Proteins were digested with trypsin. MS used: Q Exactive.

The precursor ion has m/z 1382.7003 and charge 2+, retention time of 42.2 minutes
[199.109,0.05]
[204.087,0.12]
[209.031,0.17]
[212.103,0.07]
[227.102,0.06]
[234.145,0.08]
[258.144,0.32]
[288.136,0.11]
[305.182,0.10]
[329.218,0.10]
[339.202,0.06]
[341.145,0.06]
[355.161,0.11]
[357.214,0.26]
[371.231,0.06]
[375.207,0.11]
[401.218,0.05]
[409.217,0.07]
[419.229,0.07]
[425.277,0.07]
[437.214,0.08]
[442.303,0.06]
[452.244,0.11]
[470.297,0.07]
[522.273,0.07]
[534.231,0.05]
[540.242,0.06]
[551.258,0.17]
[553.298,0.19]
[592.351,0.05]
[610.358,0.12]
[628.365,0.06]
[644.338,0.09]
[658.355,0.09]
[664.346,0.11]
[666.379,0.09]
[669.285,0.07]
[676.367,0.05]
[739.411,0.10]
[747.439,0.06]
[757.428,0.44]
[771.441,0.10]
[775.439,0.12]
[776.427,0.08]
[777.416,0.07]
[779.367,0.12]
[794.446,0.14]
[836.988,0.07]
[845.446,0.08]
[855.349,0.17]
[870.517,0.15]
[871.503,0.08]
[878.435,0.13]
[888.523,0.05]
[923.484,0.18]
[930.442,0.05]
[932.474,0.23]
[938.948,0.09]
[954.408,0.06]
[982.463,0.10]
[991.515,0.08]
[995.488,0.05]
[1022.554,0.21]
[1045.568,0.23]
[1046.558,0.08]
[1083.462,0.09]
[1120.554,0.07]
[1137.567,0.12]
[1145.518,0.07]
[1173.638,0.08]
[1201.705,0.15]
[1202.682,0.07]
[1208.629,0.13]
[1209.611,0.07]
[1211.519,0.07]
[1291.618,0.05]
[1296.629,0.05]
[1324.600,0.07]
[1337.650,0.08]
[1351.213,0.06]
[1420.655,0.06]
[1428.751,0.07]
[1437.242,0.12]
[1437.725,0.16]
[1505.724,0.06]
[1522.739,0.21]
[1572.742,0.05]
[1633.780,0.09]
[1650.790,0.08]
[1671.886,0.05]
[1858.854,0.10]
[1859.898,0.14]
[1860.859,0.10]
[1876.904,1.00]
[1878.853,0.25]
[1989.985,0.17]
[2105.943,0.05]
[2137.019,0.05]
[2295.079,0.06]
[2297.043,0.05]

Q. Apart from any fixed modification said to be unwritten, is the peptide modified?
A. The answer is no.

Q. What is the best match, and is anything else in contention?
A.
* SGLVLGTFLPEQGQEADVEQLTFASK, confident, 99%

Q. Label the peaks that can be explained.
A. 234.145 y2 +SK, 305.182 y3 +A, 452.244 y4 +F, 553.298 y5 +T, 666.379 y6 +L, 794.446 y7 +Q, 923.484 y8 +E, 1022.554 y9 +V, 1137.567 y10 +D, 1208.629 y11 +A, 1337.650 y12 +E, 1522.739 y14 +GQ, 1650.790 y15 +Q, 1876.904 y17 +PE, 938.948 y17 2+, 1989.985 y18 +L, 995.488 y18 2+, 2137.019 y19 +F, 2295.079 y21 +GT, 258.144 b3 +SGL, 357.214 b4 +V, 470.297 b5 +L, 628.365 b7 +GT, 775.439 b8 +F, 888.523 b9 +L, 776.427 y7-H2O, 777.416 y7-NH3, 1120.554 y10-NH3, 1505.724 y14-NH3, 1633.780 y15-NH3, 1858.854 y17-H2O, 1859.898 y17-NH3, 930.442 y17-NH3 2+, 339.202 b4-H2O, 610.358 b7-H2O, 757.428 b8-H2O, 870.517 b9-H2O, 329.218 a4, 442.303 a5, 747.439 a8, 199.109 int PE-CO, 227.102 int PE, 355.161 int PEQ, 371.231 int VLGT, 419.229 int LGTF, 540.242 int PEQGQ, 669.285 int PEQGQE

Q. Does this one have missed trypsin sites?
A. Missed sites: 0.